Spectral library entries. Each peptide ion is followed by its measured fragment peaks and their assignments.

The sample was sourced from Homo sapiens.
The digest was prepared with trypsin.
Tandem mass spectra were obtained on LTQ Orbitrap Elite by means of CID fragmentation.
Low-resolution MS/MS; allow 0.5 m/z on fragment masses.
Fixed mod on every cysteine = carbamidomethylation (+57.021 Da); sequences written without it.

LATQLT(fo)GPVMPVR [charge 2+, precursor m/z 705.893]
230.18, int 2
353.31, int 2
371.21, int 37 = y(3)
372.13, int 6 = y(3) isotope
396.23, int 3 = b(4)-H2O
414.27, int 6 = b(4)
417.28, int 3
492.39, int 6
497.28, int 2
499.38, int 6
502.25, int 26 = y(4)
503.41, int 6 = y(4) isotope
509.27, int 13 = b(5)-H2O
510.40, int 6
527.36, int 18 = b(5)
528.39, int 3 = b(5) isotope
531.40, int 3
545.42, int 3
554.46, int 7
560.25, int 4
563.37, int 3
592.40, int 4
605.02, int 30 = y(11)-H2O++
605.81, int 3
610.46, int 12
614.00, int 38 = y(11)++
638.47, int 4
640.61, int 4
645.66, int 3
649.38, int 2
654.20, int 6
655.02, int 6
656.35, int 5 = b(6)
659.21, int 2
660.53, int 3
661.47, int 3
666.38, int 3
667.43, int 4
670.08, int 2
674.20, int 5
675.23, int 5
677.33, int 12
678.39, int 4
681.47, int 3
683.17, int 5
687.27, int 5
688.50, int 24
689.68, int 3
691.08, int 5
692.41, int 3
693.80, int 11
695.62, int 7
697.03, int 100 = precursor-H2O++
698.29, int 24 = y(6)
699.38, int 7 = y(6) isotope
755.44, int 33 = y(7)
756.49, int 8 = y(7) isotope
765.93, int 3
778.76, int 2
792.77, int 2
805.47, int 6
806.59, int 5
838.47, int 3
839.71, int 3
840.78, int 3
845.28, int 7
863.52, int 7
864.45, int 3
866.48, int 17 = y(8)-H2O
867.57, int 7 = y(8)-H2O isotope
874.90, int 2
878.69, int 5
882.73, int 3
884.48, int 66 = y(8)
885.50, int 26 = y(8) isotope
886.73, int 2
891.61, int 10 = b(9)-H2O
892.50, int 5
898.71, int 3
903.53, int 2
908.72, int 3
909.60, int 9 = b(9)
910.59, int 5 = b(9) isotope
936.37, int 2
957.21, int 2
976.67, int 3
977.74, int 3
994.50, int 4
997.61, int 28 = y(9)
998.69, int 11 = y(9) isotope
1008.61, int 3
1022.56, int 12 = b(10)-H2O
1023.53, int 8
1039.94, int 2
1040.58, int 22 = b(10)
1041.66, int 7 = b(10) isotope
1125.72, int 5 = y(10)
1126.67, int 3 = y(10) isotope
1236.65, int 7 = b(12)
1237.65, int 3 = b(12) isotope
Estimated probability: 0.90

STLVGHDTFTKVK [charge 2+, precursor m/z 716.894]
246.09, int 7 = y(2)
284.07, int 27 = b(3)-H2O
302.20, int 9 = b(3)
353.20, int 7
373.24, int 7 = a(4)
409.23, int 6
411.42, int 8
412.18, int 13
414.20, int 7
452.26, int 7
460.27, int 8
461.23, int 16
466.41, int 6
488.25, int 14 = y(8)++
493.29, int 8
512.31, int 10
516.97, int 31 = y(9)++
522.32, int 13
538.39, int 6
539.23, int 7
540.31, int 18
557.42, int 8
564.44, int 8
565.38, int 13
566.43, int 68 = y(10)++
567.43, int 9
571.40, int 6
574.22, int 7
575.26, int 11
576.32, int 8
577.39, int 7
583.14, int 21
585.14, int 12
591.18, int 8
592.28, int 10
593.32, int 29
594.25, int 11
595.25, int 14 = b(6)
610.34, int 14
611.42, int 33
616.92, int 60
622.93, int 82 = y(11)++
629.89, int 35
634.74, int 31
635.41, int 19
637.19, int 7
644.00, int 76 = b(12)++
652.53, int 14
653.39, int 9
655.47, int 30
670.34, int 23
671.32, int 28
673.55, int 11 = y(12)++
681.47, int 8
686.11, int 9
689.58, int 12
690.52, int 23
692.78, int 28
693.51, int 15
694.80, int 16
697.80, int 8
698.45, int 72
699.30, int 45
700.35, int 10
705.07, int 15
707.80, int 77 = precursor-H2O++
708.50, int 30
723.44, int 9 = y(6)
749.01, int 7
838.47, int 32 = y(7)
839.59, int 12 = y(7) isotope
849.38, int 13
850.03, int 16
868.49, int 10
869.32, int 7
874.47, int 9
875.34, int 8
886.52, int 11
914.21, int 8
957.38, int 9
958.47, int 18 = b(9)
959.45, int 7 = b(9) isotope
975.53, int 38 = y(8)
976.48, int 23 = y(8) isotope
1014.44, int 9
1015.60, int 7
1032.50, int 100 = y(9)
1033.50, int 47 = y(9) isotope
1041.48, int 18 = b(10)-H2O
1042.45, int 13 = b(10)-H2O isotope
1059.49, int 17 = b(10)
1060.60, int 12 = b(10) isotope
1131.68, int 17 = y(10)
1132.61, int 8 = y(10) isotope
1187.62, int 22 = b(11)
1188.62, int 12 = b(11) isotope
1268.67, int 9 = b(12)-H2O
1269.59, int 6
1286.70, int 7 = b(12)
1287.65, int 7 = b(12) isotope
Estimated probability: 0.99